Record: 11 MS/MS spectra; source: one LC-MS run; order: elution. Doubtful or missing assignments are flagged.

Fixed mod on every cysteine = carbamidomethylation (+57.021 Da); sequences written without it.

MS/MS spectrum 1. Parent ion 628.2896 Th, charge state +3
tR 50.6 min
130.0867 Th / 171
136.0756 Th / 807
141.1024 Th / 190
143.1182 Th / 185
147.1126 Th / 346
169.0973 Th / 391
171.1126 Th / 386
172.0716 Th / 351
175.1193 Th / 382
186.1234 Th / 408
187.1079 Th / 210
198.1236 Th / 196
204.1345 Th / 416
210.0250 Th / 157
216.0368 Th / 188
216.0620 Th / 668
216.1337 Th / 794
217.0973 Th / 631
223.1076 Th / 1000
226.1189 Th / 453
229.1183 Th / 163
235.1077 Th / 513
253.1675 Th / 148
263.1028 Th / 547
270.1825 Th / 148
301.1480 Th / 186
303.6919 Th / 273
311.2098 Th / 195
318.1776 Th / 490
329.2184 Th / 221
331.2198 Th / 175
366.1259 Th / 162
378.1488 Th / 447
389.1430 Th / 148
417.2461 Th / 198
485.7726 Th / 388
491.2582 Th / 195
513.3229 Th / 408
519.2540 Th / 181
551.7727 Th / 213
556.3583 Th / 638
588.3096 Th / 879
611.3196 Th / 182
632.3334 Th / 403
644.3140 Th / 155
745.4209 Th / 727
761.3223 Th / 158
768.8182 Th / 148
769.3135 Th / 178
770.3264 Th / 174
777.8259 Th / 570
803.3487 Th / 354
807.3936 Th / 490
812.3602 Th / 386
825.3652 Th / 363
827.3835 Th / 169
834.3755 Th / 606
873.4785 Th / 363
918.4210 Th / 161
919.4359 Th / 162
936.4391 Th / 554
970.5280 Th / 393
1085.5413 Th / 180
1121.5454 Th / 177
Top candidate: no reliable match

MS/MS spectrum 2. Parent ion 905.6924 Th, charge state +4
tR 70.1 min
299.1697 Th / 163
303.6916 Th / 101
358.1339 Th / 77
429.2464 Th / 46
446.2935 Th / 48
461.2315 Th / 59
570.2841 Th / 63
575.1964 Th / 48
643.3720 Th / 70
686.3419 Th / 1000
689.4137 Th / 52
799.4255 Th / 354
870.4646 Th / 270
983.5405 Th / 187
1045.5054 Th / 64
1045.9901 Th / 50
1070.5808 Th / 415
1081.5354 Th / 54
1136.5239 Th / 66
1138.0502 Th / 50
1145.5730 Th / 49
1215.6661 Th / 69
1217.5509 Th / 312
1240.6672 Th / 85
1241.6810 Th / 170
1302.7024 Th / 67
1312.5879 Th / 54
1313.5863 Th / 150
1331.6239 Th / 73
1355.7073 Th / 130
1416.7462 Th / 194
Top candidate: KSNVTISAEDDGIQAEDN(+0.98)TDVNSGDIQIKDSIVK (low, 40%) / KSNVTISAEDDGIQAEDNTDVNSGDIQIKDSIVK with an M+1 precursor (very low, 15%) / KSNVTISAEDDGIQ(+0.98)AEDNTDVNSGDIQIKDSIVK (very low, 10%) / KSNVTISAEDDGIQAEDNTDVN(+0.98)SGDIQIKDSIVK (very low, 10%) / none of these (very low, 25%)
Peak labels for the first candidate: int(GIQ) at 299.1697 | b(4) at 429.2464 | y(4) at 446.2935 | b(6) at 643.3720 | y(6) at 689.4137 | b(10) at 1045.5054 | y(19)^2+ at 1045.9901 | y(20)^2+ at 1081.5354 | y(21)-18^2+ at 1136.5239 | y(21)^2+ at 1145.5730 | y(11) at 1215.6661 | b(12) at 1217.5509 | y(12) at 1302.7024 | b(13)-17 at 1313.5863 | y(13) at 1416.7462

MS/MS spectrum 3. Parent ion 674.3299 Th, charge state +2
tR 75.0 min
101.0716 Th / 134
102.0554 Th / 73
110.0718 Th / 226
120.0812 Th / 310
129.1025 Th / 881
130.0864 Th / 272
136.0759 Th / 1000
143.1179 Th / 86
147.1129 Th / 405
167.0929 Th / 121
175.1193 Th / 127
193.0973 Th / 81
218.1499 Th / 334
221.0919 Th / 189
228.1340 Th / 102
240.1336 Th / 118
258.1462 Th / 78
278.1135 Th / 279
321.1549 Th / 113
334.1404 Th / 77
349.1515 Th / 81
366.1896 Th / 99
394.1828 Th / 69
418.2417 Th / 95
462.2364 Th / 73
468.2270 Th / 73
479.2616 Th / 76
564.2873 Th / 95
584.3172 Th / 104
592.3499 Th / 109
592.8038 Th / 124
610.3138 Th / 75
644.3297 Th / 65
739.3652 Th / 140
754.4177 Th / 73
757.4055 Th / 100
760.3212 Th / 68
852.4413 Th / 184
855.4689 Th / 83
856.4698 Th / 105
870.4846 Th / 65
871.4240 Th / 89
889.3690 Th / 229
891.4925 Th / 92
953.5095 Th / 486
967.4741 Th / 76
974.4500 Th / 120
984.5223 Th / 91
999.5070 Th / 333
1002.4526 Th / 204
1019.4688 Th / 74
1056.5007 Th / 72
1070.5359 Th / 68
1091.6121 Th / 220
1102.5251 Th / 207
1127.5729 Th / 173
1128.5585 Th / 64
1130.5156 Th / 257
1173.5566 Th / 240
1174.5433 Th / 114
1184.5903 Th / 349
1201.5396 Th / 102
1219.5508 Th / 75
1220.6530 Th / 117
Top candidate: YGGAFLEELQAK + a sodium ion in place of a proton (+21.982 Da) (site open) (fairly high, 90%)
Peak labels: immonium Q at 101.0716 | immonium E at 102.0554 | immonium F at 120.0812 | y(1)-18 at 129.1025 | y(1)-17 at 130.0864 | immonium Y at 136.0759 | y(1) at 147.1129 | a(2) at 193.0973 | y(2) at 218.1499 | b(2) at 221.0919 | b(3) at 278.1135 | a(4) at 321.1549 | b(4) at 349.1515 | y(10)^2+ at 564.2873 | y(11)^2+ at 592.8038 | y(5) at 610.3138 | y(6) at 739.3652 | y(7) at 852.4413 | b(8) at 889.3690 | y(8) at 999.5070 | b(9) at 1002.4526 | y(9) at 1070.5359 | y(10) at 1127.5729 | b(10) at 1130.5156 | a(11) at 1173.5566 | y(11) at 1184.5903 | b(11) at 1201.5396

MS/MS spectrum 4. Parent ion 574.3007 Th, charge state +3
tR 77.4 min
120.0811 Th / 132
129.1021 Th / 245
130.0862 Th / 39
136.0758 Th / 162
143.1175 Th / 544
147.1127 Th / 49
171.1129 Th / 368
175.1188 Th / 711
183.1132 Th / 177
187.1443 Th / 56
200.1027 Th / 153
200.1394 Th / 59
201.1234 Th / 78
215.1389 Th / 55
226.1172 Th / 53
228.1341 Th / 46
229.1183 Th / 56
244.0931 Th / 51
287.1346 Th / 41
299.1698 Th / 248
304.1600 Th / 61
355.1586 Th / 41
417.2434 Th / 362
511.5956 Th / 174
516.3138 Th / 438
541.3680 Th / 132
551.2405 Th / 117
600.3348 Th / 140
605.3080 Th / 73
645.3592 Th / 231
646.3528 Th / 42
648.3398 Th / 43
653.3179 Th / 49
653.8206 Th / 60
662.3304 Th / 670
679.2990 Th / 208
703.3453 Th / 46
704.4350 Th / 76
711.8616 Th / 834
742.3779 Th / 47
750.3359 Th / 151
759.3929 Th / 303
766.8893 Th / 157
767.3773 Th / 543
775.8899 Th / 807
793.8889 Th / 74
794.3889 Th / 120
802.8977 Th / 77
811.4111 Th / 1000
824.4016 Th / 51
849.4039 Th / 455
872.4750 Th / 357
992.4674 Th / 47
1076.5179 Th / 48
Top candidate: VAQVNTVDINEVLER with a sodium ion in place of a proton (+21.982 Da) (unlocalised) (fairly high, 90%)
Peak labels: a(2) at 143.1175 | b(2) at 171.1129 | y(1) at 175.1188 | int(TV-18) at 183.1132 | int(AQ) at 200.1027 | int(QV-28) at 200.1394 | int(TV) at 201.1234 | int(QV) at 228.1341 | int(EV) at 229.1183 | int(NE) at 244.0931 | y(2)-17 at 287.1346 | b(3) at 299.1698 | y(2) at 304.1600 | y(3) at 417.2434 | y(4) at 516.3138 | y(10)^2+ at 605.3080 | y(5) at 645.3592 | y(11)-18^2+ at 653.3179 | y(11)-17^2+ at 653.8206 | y(11)^2+ at 662.3304 | y(12)-17^2+ at 703.3453 | y(12)^2+ at 711.8616 | y(6)-17 at 742.3779 | y(6) at 759.3929 | y(13)-18^2+ at 766.8893 | y(13)-17^2+ at 767.3773 | y(13)^2+ at 775.8899 | y(14)-17^2+ at 802.8977 | y(14)^2+ at 811.4111 | b(8) at 849.4039 | y(7) at 872.4750 | y(8)-17 at 992.4674 | b(10) at 1076.5179

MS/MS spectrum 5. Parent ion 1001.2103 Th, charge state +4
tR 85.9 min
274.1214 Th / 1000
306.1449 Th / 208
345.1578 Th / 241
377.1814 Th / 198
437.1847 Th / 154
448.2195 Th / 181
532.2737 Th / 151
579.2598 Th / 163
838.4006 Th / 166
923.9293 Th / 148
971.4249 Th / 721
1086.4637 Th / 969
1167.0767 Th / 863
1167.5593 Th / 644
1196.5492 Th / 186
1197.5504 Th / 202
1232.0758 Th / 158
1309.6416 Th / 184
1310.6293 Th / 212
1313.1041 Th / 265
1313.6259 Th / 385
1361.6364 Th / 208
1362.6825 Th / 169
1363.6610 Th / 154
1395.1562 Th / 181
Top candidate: MAAAYAAFSNGGTYYEPQYVN(+0.98)KIEFKDGTSETYDAK (medium, 65%) / MAAAYAAFSNGGTYYEPQ(+0.98)YVNKIEFKDGTSETYDAK (very low, 10%) / none of these (very low, 25%)
The peaks do not settle the modification site.
Peak labels for the first candidate: b(3) at 274.1214 | int(AAY) at 306.1449 | b(4) at 345.1578 | int(AAAY) at 377.1814 | int(FKDG) at 448.2195 | b(6) at 579.2598 | y(16)^2+ at 923.9293 | y(9) at 971.4249 | y(10) at 1086.4637 | y(20)^2+ at 1167.5593 | y(11)-18 at 1196.5492 | y(11)-17 at 1197.5504 | y(21)^2+ at 1232.0758 | y(22)^2+ at 1313.6259 | y(12) at 1361.6364 | y(23)^2+ at 1395.1562

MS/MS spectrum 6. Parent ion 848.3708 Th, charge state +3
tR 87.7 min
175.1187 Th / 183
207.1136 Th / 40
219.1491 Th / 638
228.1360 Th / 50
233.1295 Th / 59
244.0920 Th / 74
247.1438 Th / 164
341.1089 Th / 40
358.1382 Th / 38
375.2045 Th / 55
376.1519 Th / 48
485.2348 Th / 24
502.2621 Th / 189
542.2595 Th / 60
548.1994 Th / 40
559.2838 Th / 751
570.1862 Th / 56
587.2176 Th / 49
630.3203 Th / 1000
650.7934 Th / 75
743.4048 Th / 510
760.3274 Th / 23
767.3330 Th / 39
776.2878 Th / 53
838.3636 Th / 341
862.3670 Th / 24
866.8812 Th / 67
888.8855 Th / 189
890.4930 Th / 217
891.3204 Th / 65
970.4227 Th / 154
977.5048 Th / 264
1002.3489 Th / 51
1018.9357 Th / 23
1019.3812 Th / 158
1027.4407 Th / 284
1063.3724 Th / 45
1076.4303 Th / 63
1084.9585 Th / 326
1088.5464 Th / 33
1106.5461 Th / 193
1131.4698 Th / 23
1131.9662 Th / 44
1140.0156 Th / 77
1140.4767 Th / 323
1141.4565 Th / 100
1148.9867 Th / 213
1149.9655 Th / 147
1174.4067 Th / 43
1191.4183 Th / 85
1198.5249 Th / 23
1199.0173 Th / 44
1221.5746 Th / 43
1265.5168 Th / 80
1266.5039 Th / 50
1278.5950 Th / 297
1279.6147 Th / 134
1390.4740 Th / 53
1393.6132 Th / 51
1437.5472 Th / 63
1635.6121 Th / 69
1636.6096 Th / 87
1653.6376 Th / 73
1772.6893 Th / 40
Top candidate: FVQDNYTPYDGDESFLAGPTER, carrying a sodium ion in place of a proton (+21.982 Da) at an undetermined site (fairly high, 90%)
Peak labels: y(1) at 175.1187 | a(2) at 219.1491 | int(VQ) at 228.1360 | int(QD) at 244.0920 | b(2) at 247.1438 | int(QDN) at 358.1382 | b(3) at 375.2045 | y(4)-17 at 485.2348 | y(4) at 502.2621 | y(5)-17 at 542.2595 | y(5) at 559.2838 | y(6) at 630.3203 | y(7) at 743.4048 | b(6) at 767.3330 | y(15)^2+ at 838.3636 | y(16)^2+ at 888.8855 | y(17)^2+ at 970.4227 | y(9) at 977.5048 | y(18)-17^2+ at 1018.9357 | y(18)^2+ at 1027.4407 | y(19)^2+ at 1084.9585 | y(10)-18 at 1088.5464 | y(10) at 1106.5461 | y(20)-17^2+ at 1140.4767 | y(20)^2+ at 1148.9867 | y(21)^2+ at 1198.5249 | y(21)^2+ M+1 at 1199.0173 | y(11) at 1221.5746 | b(10) at 1265.5168 | y(12) at 1278.5950 | b(12) at 1437.5472 | b(14)-18 at 1635.6121 | b(14)-17 at 1636.6096 | b(14) at 1653.6376

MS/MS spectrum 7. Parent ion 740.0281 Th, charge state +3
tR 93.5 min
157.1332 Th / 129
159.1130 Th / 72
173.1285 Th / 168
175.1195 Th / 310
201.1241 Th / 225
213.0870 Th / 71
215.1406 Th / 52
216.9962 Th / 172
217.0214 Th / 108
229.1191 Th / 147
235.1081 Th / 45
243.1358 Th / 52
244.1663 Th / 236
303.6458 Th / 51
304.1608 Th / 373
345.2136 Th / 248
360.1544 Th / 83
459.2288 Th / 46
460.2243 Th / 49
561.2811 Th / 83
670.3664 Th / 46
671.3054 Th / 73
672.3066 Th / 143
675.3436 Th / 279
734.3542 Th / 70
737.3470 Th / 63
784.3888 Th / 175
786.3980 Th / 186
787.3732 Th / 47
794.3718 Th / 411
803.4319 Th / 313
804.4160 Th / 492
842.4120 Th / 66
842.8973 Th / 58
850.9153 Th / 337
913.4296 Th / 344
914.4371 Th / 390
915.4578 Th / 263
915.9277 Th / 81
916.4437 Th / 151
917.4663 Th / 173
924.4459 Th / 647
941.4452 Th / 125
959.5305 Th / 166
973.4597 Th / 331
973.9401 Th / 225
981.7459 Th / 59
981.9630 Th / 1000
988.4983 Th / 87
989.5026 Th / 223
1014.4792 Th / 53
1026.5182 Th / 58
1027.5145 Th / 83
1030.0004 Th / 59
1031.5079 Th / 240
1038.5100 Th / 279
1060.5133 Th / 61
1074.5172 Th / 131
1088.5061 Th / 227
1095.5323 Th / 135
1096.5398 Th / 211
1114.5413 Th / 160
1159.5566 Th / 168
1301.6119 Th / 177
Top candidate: unassigned

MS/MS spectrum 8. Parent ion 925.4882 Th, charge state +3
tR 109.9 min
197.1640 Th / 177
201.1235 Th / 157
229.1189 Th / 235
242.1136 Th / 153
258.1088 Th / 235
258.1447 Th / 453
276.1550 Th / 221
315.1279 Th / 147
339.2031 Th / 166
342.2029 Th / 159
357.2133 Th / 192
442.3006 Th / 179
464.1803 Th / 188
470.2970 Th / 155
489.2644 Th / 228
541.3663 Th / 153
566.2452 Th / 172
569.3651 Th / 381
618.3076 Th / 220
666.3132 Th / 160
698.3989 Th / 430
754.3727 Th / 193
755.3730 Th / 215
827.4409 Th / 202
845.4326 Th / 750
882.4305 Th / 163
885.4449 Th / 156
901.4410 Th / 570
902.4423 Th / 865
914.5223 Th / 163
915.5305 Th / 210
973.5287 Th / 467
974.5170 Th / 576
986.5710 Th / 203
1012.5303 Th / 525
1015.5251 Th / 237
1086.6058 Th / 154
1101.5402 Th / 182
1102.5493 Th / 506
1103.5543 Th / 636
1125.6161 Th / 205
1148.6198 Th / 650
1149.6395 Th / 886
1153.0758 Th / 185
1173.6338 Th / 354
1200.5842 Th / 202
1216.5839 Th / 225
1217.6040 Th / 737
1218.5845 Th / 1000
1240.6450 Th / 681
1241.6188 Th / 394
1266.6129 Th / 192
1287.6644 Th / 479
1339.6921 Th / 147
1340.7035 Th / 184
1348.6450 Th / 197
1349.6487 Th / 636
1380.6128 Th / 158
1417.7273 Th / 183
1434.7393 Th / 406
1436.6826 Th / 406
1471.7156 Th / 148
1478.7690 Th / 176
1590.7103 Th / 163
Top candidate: KLDLVEEGQLDVFN(+0.98)SLKNIENVEK (low, 45%) / none of these (low, 55%)
Peak labels: y(2)-18 at 258.1447 | y(2) at 276.1550 | int(EGQ) at 315.1279 | b(3)-18 at 339.2031 | int(LDL) at 342.2029 | b(3) at 357.2133 | a(4) at 442.3006 | b(4) at 470.2970 | y(4) at 489.2644 | a(5) at 541.3663 | b(5) at 569.3651 | y(5) at 618.3076 | b(6) at 698.3989 | b(7) at 827.4409 | y(7) at 845.4326 | y(8) at 973.5287 | y(17)^2+ at 974.5170 | b(9) at 1012.5303 | y(9) at 1086.6058 | y(19)^2+ at 1103.5543 | b(10) at 1125.6161 | y(20)^2+ at 1153.0758 | y(10) at 1173.6338 | b(11) at 1240.6450 | b(22)-17^2+ at 1241.6188 | b(12) at 1339.6921 | b(12) M+1 at 1340.7035 | y(12)-18 at 1417.7273

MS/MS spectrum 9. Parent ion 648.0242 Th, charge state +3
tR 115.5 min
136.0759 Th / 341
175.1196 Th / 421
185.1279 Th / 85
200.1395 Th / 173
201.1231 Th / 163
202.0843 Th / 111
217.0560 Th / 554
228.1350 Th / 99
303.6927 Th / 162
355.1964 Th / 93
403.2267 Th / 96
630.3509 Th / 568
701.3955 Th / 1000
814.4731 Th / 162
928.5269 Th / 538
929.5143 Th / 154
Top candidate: LSTAVSNLDINIANILN(+0.98)R (fairly high, 85%) / none of these (very low, 15%)
Peak labels: y(1) at 175.1196 | int(IA) at 185.1279 | int(NL-28) at 200.1395 | b(2) at 201.1231 | int(NL) at 228.1350 | b(4)-18 at 355.1964 | y(3) at 403.2267 | y(5) at 630.3509 | y(6) at 701.3955 | y(7) at 814.4731 | y(8) at 928.5269

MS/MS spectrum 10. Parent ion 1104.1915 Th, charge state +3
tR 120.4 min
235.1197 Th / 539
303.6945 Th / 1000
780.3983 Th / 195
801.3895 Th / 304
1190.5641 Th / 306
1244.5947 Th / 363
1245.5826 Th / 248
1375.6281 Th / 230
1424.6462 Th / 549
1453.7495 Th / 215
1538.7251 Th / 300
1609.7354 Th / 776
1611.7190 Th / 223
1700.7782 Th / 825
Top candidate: DRDIAMVFQNYALYPHMSVYDNMAFGLK with an M+1 precursor (fairly high, 90%)
Peak labels: y(7) at 780.3983 | b(7) at 801.3895 | b(10) at 1190.5641 | y(11) at 1244.5947 | y(12) at 1375.6281 | b(12) at 1424.6462 | y(14) at 1609.7354 | b(14) at 1700.7782

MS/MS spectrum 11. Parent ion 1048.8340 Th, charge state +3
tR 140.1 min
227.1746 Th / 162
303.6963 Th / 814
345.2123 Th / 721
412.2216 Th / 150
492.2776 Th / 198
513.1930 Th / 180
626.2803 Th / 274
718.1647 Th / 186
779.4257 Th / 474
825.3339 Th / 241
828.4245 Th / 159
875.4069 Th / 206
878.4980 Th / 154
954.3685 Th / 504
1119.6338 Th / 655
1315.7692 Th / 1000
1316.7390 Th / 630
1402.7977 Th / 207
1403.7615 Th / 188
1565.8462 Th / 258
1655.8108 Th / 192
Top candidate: M(+15.99)MGDGFAVEPEN(+0.98)GNIYSPVAGLVTSVFPTK (medium, 70%) / M(+15.99)MGDGFAVEPENGN(+0.98)IYSPVAGLVTSVFPTK (very low, 10%) / none of these (very low, 20%)
Peak labels for the first candidate: y(3) at 345.2123 | y(4) at 492.2776 | int(PEN(+0.98)GN) at 513.1930 | int(PEN(+0.98)GNI) at 626.2803 | y(7) at 779.4257 | b(8) at 825.3339 | y(8) at 878.4980 | b(9) at 954.3685 | y(11) at 1119.6338 | y(13) at 1315.7692 | y(14) at 1402.7977 | y(15) at 1565.8462

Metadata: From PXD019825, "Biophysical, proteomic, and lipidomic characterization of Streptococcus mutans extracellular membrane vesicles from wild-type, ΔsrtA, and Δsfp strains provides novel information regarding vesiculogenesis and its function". Species of origin: Streptococcus mutans serotype C. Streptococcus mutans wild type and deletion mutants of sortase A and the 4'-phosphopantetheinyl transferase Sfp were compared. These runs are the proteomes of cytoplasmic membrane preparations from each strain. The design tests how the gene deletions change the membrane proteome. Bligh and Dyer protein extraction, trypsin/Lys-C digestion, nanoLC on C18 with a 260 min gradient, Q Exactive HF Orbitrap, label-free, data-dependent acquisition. Recorded for this sample: material: cytoplasmic membrane; medium: Terleckyj defined medium; genotype: srtA deletion. Digested with trypsin. Measured on Q Exactive HF.